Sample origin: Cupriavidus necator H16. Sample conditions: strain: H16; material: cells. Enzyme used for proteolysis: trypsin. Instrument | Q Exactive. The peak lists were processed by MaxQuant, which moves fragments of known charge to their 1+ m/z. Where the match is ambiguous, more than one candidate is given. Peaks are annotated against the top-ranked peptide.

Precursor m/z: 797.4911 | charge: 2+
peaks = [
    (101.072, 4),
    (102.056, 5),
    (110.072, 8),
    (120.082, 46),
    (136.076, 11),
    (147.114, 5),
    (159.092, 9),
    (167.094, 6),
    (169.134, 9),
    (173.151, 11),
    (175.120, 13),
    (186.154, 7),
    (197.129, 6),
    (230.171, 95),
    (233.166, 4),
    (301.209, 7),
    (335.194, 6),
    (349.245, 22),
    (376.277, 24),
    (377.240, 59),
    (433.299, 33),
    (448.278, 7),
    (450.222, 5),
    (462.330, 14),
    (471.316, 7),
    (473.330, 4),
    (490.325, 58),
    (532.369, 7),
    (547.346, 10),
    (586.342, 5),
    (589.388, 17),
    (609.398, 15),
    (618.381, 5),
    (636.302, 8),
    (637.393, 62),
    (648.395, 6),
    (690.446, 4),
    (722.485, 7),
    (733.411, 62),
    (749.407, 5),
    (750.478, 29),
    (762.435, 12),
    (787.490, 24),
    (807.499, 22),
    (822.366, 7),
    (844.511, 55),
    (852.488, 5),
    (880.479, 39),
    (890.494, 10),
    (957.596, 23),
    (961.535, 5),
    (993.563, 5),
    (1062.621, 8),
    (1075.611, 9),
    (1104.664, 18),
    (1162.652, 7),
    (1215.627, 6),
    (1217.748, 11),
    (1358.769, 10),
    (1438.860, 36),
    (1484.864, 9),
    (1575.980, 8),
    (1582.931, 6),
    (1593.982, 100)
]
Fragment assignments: 120.082 is imm(F), 230.171 is intact tag, 349.245 is a1+, 376.277 is y1+, 377.240 is b1+, 433.299 is y2+, 462.330 is a2+, 490.325 is b2+, 532.369 is y3+, 589.388 is y4+, 609.398 is a3+, 637.393 is b3+, 722.485 is a4+, 750.478 is b4+, 787.490 is y6+, 807.499 is b5+, 844.511 is y7+, 957.596 is y8+, 1062.621 is b8+, 1104.664 is y9+, 1217.748 is y10+, 1593.982 is parent+
Likeliest peptide: (tmt)-FLFLGPTGVGK(tmt)
P(correct): 99%
Backbone bonds with an ion: 9 of 10